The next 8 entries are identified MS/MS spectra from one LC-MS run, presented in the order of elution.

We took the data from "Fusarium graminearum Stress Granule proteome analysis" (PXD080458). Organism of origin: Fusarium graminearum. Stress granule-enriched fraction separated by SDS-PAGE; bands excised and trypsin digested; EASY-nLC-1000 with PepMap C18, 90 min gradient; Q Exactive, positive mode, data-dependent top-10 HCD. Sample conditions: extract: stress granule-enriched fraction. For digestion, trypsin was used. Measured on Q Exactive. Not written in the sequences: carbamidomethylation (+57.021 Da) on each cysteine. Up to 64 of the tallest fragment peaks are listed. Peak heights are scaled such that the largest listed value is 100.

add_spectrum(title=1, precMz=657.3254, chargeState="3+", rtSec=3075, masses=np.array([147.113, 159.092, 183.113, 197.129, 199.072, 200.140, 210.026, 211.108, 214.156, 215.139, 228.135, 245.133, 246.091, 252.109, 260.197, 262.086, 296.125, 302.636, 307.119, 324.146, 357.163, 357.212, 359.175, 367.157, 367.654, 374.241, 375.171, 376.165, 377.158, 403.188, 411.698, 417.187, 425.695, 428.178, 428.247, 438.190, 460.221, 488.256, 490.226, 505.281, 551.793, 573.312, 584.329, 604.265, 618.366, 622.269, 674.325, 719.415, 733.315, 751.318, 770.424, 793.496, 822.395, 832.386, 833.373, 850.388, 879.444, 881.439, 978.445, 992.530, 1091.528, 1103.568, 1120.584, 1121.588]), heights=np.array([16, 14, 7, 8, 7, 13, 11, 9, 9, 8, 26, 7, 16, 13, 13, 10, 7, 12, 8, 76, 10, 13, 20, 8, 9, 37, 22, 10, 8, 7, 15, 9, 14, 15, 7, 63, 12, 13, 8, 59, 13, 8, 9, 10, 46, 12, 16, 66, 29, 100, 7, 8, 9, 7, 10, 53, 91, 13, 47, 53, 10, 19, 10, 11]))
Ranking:
1. WHNPSEVQLCTLMNIK 99%
Theoretical neutral mass: 1968.9550 Da
Species: Gibberella zeae
Interpreted peaks:
- 147.11: y1
- 260.20: y2
- 374.24: y3
- 505.28: y4
- 618.37: y5
- 719.42: y6
- 879.44: y7
- 992.53: y8
- 1120.58: y9
- 324.15: b2
- 438.19: b3
- 622.27: b5
- 751.32: b6
- 376.17: b6++
- 850.39: b7
- 425.70: b7++
- 978.45: b8
- 1091.53: b9
- 357.21: y3-NH3
- 488.26: y4-NH3
- 1103.57: y9-NH3
- 551.79: y9-H2O++
- 604.27: b5-H2O
- 302.64: b5-H2O++
- 367.16: b6-H2O++
- 417.19: b7-NH3++
- 822.40: a7
- 197.13: int(TL-H2O)
- 200.14: int(VQ-CO)
- 215.14: int(TL)
- 228.14: int(VQ)
- 245.13: int(LM)
- 246.09: int(MN)
- 252.11: int(HN)
- 262.09: int(CT)
- 359.18: int(LMN)
- 375.17: int(LCT)
- 428.18: int(NPSE)
- 460.22: int(TLMN)
- 159.09: immonium W
- 1121.59: y9 13C

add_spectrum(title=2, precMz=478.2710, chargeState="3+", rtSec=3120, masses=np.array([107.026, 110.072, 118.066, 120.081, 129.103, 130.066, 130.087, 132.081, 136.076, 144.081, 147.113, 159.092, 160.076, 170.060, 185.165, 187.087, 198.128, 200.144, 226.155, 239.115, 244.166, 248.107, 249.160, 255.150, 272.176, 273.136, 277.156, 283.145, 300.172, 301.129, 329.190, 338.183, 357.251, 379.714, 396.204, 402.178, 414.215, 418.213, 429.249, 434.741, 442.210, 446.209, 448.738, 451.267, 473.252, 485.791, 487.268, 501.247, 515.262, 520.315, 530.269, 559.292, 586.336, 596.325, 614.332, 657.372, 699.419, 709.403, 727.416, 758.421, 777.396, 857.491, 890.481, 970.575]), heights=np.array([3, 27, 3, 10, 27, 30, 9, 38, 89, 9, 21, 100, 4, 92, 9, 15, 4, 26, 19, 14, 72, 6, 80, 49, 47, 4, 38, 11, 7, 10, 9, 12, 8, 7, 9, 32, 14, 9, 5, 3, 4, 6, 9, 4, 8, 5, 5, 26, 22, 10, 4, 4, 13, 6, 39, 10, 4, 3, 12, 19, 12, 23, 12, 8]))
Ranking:
1. WLYIVTHYIPK 99%
Theoretical neutral mass: 1431.7915 Da
Species: Gibberella zeae
Interpreted peaks:
- 147.11: y1
- 244.17: y2
- 357.25: y3
- 520.32: y4
- 657.37: y5
- 329.19: y5++
- 758.42: y6
- 379.71: y6++
- 857.49: y7
- 429.25: y7++
- 970.58: y8
- 485.79: y8++
- 300.17: b2
- 129.10: y1-H2O
- 130.09: y1-NH3
- 226.16: y2-H2O
- 272.18: a2
- 338.18: int(VTH)
- 402.18: int(THY)
- 414.22: int(HYI)
- 451.27: int(IVTH)
- 501.25: int(VTHY)
- 515.26: int(THYI)
- 110.07: immonium H
- 136.08: immonium Y
- 159.09: immonium W

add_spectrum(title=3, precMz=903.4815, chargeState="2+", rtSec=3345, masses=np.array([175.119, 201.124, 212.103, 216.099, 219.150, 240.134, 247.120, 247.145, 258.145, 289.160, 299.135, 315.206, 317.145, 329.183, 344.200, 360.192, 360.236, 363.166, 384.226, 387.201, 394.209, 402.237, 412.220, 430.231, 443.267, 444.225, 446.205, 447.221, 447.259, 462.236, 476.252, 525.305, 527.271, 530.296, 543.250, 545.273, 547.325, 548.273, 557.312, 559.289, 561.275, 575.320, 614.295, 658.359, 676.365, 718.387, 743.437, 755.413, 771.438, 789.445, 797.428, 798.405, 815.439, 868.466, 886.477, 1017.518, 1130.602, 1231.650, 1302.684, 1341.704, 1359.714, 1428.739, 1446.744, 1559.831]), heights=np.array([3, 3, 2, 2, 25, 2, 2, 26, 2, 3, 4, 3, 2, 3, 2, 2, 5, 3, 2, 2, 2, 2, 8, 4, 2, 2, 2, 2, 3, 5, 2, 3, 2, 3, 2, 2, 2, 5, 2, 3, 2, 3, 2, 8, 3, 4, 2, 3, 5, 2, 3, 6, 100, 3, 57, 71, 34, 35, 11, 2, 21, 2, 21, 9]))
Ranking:
1. FVLSGATLMAPGLTSAGGR 99%
Theoretical neutral mass: 1804.9506 Da
Species: Gibberella zeae
Interpreted peaks:
- 175.12: y1
- 289.16: y3
- 548.27: y6
- 718.39: y8
- 815.44: y9
- 886.48: y10
- 1017.52: y11
- 1130.60: y12
- 1231.65: y13
- 1302.68: y14
- 1559.83: y17
- 247.15: b2
- 447.26: b4
- 575.32: b6
- 676.37: b7
- 789.45: b8
- 1359.71: b14
- 1446.74: b15
- 797.43: y9-H2O
- 798.41: y9-NH3
- 868.47: y10-H2O
- 557.31: b6-H2O
- 658.36: b7-H2O
- 771.44: b8-H2O
- 1341.70: b14-H2O
- 1428.74: b15-H2O
- 219.15: a2
- 547.33: a6
- 201.12: int(LS)
- 216.10: int(SGA)
- 240.13: int(LSG-H2O)
- 258.15: int(LSG)
- 317.15: int(SGAT)
- 329.18: int(LSGA)

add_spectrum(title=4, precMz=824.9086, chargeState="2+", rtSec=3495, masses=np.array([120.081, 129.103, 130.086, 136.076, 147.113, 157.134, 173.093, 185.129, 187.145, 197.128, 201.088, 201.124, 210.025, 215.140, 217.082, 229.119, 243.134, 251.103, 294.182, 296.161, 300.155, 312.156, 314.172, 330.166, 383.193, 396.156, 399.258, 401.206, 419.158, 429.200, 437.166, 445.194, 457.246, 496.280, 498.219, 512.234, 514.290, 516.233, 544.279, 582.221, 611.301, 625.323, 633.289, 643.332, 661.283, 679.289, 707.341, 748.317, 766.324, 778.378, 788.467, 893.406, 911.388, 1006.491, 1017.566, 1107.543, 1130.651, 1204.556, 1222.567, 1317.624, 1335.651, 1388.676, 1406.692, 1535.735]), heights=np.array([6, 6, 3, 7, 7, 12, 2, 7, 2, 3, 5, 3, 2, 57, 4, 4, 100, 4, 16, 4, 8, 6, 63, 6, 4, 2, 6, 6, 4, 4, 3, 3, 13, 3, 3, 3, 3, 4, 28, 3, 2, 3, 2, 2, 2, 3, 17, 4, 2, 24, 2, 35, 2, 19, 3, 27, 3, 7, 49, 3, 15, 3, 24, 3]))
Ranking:
1. LEALDTLDAYSYFK 99%
Theoretical neutral mass: 1647.8032 Da
Interpreted peaks:
- 147.11: y1
- 294.18: y2
- 457.25: y3
- 544.28: y4
- 707.34: y5
- 778.38: y6
- 893.41: y7
- 1006.49: y8
- 1107.54: y9
- 1222.57: y10
- 1335.65: y11
- 1406.69: y12
- 1535.74: y13
- 243.13: b2
- 314.17: b3
- 643.33: b6
- 129.10: y1-H2O
- 130.09: y1-NH3
- 1204.56: y10-H2O
- 1388.68: y12-H2O
- 296.16: b3-H2O
- 625.32: b6-H2O
- 215.14: a2
- 157.13: int(AL-CO)
- 173.09: int(EA-CO)
- 185.13: int(AL)
- 201.09: int(EA)
- 201.12: int(LD-CO)
- 217.08: int(DT)
- 229.12: int(LD)
- 251.10: int(YS)
- 300.16: int(ALD)
- 312.16: int(LDT-H2O)
- 330.17: int(LDT)
- 401.21: int(ALDT)
- 429.20: int(EALD)
- 437.17: int(DAYS)
- 445.19: int(DTLD)
- 120.08: immonium F
- 136.08: immonium Y

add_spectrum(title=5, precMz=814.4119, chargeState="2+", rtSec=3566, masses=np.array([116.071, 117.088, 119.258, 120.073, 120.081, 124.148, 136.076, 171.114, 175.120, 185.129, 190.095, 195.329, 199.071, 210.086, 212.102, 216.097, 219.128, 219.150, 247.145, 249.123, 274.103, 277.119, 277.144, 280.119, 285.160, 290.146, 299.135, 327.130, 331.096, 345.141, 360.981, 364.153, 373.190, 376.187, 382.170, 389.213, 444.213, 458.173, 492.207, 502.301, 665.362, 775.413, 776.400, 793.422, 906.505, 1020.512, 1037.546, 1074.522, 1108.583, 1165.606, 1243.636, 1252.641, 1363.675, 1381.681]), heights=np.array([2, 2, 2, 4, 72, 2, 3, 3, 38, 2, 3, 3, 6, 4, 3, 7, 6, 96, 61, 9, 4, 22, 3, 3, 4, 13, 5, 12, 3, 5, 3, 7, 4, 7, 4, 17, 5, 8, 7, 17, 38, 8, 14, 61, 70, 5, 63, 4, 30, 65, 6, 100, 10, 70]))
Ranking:
1. VFESGAMLQYLVDR 99%
Theoretical neutral mass: 1626.8076 Da
Species: Gibberella zeae
Interpreted peaks:
- 175.12: y1
- 290.15: y2
- 389.21: y3
- 502.30: y4
- 665.36: y5
- 793.42: y6
- 906.51: y7
- 1037.55: y8
- 1108.58: y9
- 1165.61: y10
- 1252.64: y11
- 1381.68: y12
- 247.15: b2
- 376.19: b3
- 775.41: y6-H2O
- 776.40: y6-NH3
- 1020.51: y8-NH3
- 1363.68: y12-H2O
- 219.15: a2
- 216.10: int(SGA)
- 249.12: int(FE-CO)
- 274.10: int(ESG)
- 277.12: int(FE)
- 345.14: int(ESGA)
- 364.15: int(FES)
- 373.19: int(MLQ)
- 120.08: immonium F
- 136.08: immonium Y

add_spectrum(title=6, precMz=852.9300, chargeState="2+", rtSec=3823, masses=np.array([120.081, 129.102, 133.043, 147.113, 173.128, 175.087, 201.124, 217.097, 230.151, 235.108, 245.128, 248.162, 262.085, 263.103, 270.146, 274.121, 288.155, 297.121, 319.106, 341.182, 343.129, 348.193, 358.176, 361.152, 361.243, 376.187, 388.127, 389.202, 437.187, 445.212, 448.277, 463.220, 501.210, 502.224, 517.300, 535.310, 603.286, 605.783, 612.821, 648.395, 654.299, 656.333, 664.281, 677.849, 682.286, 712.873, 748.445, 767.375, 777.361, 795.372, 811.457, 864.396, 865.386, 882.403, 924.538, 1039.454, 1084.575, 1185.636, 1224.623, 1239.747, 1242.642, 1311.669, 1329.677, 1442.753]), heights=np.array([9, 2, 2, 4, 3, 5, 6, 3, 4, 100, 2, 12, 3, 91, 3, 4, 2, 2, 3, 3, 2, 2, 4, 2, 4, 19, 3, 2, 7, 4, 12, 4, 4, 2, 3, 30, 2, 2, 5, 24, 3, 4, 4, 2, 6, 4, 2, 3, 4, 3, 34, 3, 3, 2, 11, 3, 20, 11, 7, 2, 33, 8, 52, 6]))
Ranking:
1. DFLSGTCLYLSSLTK 99%
Theoretical neutral mass: 1703.8440 Da
Species: Gibberella zeae
Interpreted peaks:
- 147.11: y1
- 248.16: y2
- 361.24: y3
- 448.28: y4
- 535.31: y5
- 648.40: y6
- 811.46: y7
- 924.54: y8
- 1084.58: y9
- 1242.64: y11
- 1329.68: y12
- 1442.75: y13
- 263.10: b2
- 376.19: b3
- 463.22: b4
- 129.10: y1-H2O
- 230.15: y2-H2O
- 517.30: y5-H2O
- 1224.62: y11-H2O
- 612.82: y11-H2O++
- 1311.67: y12-H2O
- 656.33: y12-H2O++
- 712.87: y13-H2O++
- 358.18: b3-H2O
- 445.21: b4-H2O
- 502.22: b5-H2O
- 603.29: b6-H2O
- 1039.45: b9-H2O
- 235.11: a2
- 348.19: a3
- 173.13: int(LS-CO)
- 201.12: int(LS)
- 262.09: int(TC)
- 270.15: int(LSS-H2O)
- 274.12: int(CL)
- 288.16: int(LSS)
- 319.11: int(GTC)
- 389.20: int(SSLT)
- 437.19: int(CLY)
- 120.08: immonium F
- 133.04: immonium C(cam)

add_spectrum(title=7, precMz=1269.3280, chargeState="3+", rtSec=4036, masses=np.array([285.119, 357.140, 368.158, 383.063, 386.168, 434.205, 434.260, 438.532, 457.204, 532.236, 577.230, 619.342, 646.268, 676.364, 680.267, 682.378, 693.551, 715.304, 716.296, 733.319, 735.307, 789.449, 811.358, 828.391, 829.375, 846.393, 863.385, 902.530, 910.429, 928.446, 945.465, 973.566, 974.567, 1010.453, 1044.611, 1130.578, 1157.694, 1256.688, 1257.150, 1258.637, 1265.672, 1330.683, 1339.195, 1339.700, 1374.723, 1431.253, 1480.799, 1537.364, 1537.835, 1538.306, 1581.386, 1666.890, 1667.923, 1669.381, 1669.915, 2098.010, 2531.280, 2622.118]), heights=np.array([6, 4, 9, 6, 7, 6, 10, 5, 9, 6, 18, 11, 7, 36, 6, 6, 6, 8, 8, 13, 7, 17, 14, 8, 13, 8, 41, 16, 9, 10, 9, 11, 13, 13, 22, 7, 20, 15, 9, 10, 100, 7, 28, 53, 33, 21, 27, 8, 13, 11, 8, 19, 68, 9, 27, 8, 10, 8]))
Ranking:
1. TNSTAGNSIVIAFPGSGYDSAKPENAVLAALLGGQSTVK 90%
Theoretical neutral mass: 3804.9534 Da
Species: Gibberella zeae
Interpreted peaks:
- 434.26: y4
- 619.34: y6
- 676.36: y7
- 789.45: y8
- 902.53: y9
- 973.57: y10
- 1044.61: y11
- 1157.69: y12
- 1667.92: y17
- 1265.67: y26++
- 1339.20: y27++
- 1374.72: y28++
- 1431.25: y29++
- 1480.80: y30++
- 532.24: b6
- 646.27: b7
- 733.32: b8
- 846.39: b9
- 945.47: b10
- 1257.15: y26-NH3++
- 1330.68: y27-NH3++
- 285.12: b3-H2O
- 386.17: b4-H2O
- 457.20: b5-H2O
- 715.30: b8-H2O
- 716.30: b8-NH3
- 828.39: b9-H2O
- 829.38: b9-NH3
- 928.45: b10-NH3
- 1258.64: b13-H2O
- 974.57: y10 13C
- 1339.70: y27++ 13C

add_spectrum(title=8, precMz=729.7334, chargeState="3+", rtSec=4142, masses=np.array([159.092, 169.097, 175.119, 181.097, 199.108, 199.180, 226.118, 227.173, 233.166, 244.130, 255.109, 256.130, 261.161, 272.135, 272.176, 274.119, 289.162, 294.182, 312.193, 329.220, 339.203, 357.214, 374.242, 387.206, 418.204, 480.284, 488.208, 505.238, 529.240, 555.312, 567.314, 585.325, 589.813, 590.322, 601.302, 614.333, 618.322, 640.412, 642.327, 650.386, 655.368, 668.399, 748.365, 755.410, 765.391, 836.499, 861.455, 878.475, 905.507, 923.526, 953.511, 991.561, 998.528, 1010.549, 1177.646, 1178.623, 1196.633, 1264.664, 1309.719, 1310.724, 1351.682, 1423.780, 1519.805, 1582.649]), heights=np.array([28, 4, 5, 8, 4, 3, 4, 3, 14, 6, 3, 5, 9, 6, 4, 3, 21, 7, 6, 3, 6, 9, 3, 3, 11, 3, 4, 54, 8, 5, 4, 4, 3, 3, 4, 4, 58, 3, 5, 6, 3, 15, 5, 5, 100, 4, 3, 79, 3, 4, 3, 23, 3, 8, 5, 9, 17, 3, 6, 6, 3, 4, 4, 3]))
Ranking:
1. DKLPTLPASSWILFISENR 99%
Theoretical neutral mass: 2186.1736 Da
Species: Gibberella zeae
Interpreted peaks:
- 175.12: y1
- 289.16: y2
- 418.20: y3
- 505.24: y4
- 618.32: y5
- 765.39: y6
- 878.48: y7
- 991.56: y8
- 1177.65: y9
- 1264.66: y10
- 1519.81: y13
- 244.13: b2
- 357.21: b3
- 555.31: b5
- 668.40: b6
- 836.50: b8
- 923.53: b9
- 1010.55: b10
- 1196.63: b11
- 1309.72: b12
- 655.37: b12++
- 272.14: y2-NH3
- 488.21: y4-NH3
- 601.30: y5-NH3
- 748.37: y6-NH3
- 861.46: y7-NH3
- 226.12: b2-H2O
- 339.20: b3-H2O
- 650.39: b6-H2O
- 905.51: b9-H2O
- 1178.62: b11-H2O
- 589.81: b11-H2O++
- 998.53: b18-NH3++
- 329.22: a3
- 169.10: int(PA)
- 181.10: int(PT-H2O)
- 199.11: int(PT)
- 233.17: int(LF-CO)
- 256.13: int(PAS)
- 261.16: int(LF)
- 274.12: int(SW)
- 294.18: int(LPT-H2O)
- 312.19: int(LPT)
- 374.24: int(ILF)
- 387.21: int(SWI)
- 480.28: int(PTLPA)
- 529.24: int(PASSW)
- 567.31: int(PTLPAS)
- 642.33: int(PASSWI)
- 159.09: immonium W
- 1310.72: b12 13C